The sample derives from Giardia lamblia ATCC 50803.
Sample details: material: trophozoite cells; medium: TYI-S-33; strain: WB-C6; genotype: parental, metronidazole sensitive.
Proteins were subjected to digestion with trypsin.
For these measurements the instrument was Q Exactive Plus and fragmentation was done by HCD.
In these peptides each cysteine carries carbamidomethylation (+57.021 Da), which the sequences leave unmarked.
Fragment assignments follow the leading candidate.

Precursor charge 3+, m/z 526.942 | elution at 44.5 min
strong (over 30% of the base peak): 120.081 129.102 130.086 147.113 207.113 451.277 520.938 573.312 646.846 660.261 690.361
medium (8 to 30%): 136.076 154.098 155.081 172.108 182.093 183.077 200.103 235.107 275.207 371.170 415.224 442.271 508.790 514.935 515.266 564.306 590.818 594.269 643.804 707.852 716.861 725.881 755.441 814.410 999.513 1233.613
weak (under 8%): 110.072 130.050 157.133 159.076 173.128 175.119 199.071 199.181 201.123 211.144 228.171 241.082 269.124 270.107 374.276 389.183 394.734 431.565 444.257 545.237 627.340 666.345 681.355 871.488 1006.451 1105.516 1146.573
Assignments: 120.081 [immonium F], 129.102 [y1-H2O], 130.086 [y1-NH3], 147.113 [y1], 159.076 [internal-AS], 172.108 [a2], 182.093 [b2-H2O], 183.077 [b2-NH3], 200.103 [b2], 207.113 [internal-SF-CO], 228.171 [internal-VK], 235.107 [internal-SF], 269.124 [b3-H2O], 270.107 [b3-NH3], 275.207 [y2], 374.276 [y3], 394.734 [y6++], 431.565 [y10+++], 442.271 [y7-H2O++], 451.277 [y7++], 508.790 [y8++], 520.938 [precursor-H2O+++], 545.237 [b5-H2O], 564.306 [y9-H2O++], 573.312 [y9++], 594.269 [b10-H2O++], 643.804 [b11-H2O++], 646.846 [y10++], 660.261 [b6-H2O], 681.355 [y11-H2O++], 690.361 [y11++], 707.852 [b12-H2O++], 716.861 [b12++], 725.881 [y12++]
Call: QASFEDIREEVKK [confident]
Modified residues: none
Calculated mass: 1577.8049 Da
Explained intensity: 76%
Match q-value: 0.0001